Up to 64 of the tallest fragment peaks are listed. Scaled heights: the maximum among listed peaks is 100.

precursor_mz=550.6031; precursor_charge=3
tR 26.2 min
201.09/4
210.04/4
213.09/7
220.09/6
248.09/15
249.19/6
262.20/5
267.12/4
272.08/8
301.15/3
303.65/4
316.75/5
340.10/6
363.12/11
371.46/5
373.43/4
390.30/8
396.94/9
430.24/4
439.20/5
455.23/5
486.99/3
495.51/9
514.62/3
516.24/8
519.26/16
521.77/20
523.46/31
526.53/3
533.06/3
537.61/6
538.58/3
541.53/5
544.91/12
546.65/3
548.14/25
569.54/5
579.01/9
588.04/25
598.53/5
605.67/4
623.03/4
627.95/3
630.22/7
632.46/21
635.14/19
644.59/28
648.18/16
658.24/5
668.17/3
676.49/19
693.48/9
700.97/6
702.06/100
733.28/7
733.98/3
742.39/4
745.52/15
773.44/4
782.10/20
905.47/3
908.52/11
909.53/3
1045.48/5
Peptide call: SC[+57.0215]DIEHYLLEKSR - secure, 99%
Mods: carbamidomethylation on C2
Chemical formula: C70H112N20O24S
Calculated monoisotopic mass: 1648.7879 Da
Error: -0.3 ppm
Share of listed intensity explained: 57%
Specificity: one end was not made by the enzyme
Assigned peaks:
201.09/4 "n/a"
210.04/4 "n/a"
213.09/7 "n/a"
220.09/6 "a2"
248.09/15 "b2"
249.19/6 "n/a"
262.20/5 "y2"
267.12/4 "n/a"
272.08/8 "n/a"
301.15/3 "n/a"
303.65/4 "n/a"
316.75/5 "y5++"
340.10/6 "n/a"
363.12/11 "b3"
371.46/5 "n/a"
373.43/4 "n/a"
390.30/8 "y3"
396.94/9 "n/a"
430.24/4 "n/a"
439.20/5 "n/a"
455.23/5 "n/a"
486.99/3 "n/a"
495.51/9 "n/a"
514.62/3 "n/a"
516.24/8 "n/a"
519.26/16 "y4"
521.77/20 "y12+++"
523.46/31 "y8++"
526.53/3 "n/a"
533.06/3 "n/a"
537.61/6 "n/a"
538.58/3 "n/a"
541.53/5 "n/a"
544.91/12 "precursor-H2O+++"
546.65/3 "n/a"
548.14/25 "n/a"
569.54/5 "n/a"
579.01/9 "y9-H2O++"
588.04/25 "y9++"
598.53/5 "n/a"
605.67/4 "n/a"
623.03/4 "n/a"
627.95/3 "n/a"
630.22/7 "n/a"
632.46/21 "y5"
635.14/19 "n/a"
644.59/28 "y10++"
648.18/16 "n/a"
658.24/5 "n/a"
668.17/3 "n/a"
676.49/19 "n/a"
693.48/9 "n/a"
700.97/6 "n/a"
702.06/100 "y11++"
733.28/7 "n/a"
733.98/3 "n/a"
742.39/4 "b6"
745.52/15 "y6"
773.44/4 "n/a"
782.10/20 "y12++"
905.47/3 "b7"
908.52/11 "y7"
909.53/3 "y7 M+1"
1045.48/5 "n/a"

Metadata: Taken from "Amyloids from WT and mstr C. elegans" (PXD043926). Species of origin: Caenorhabditis elegans. enzyme=trypsin. Setup: Orbitrap Fusion Lumos, HCD. Low-resolution MS/MS; allow 0.5 m/z on fragment masses.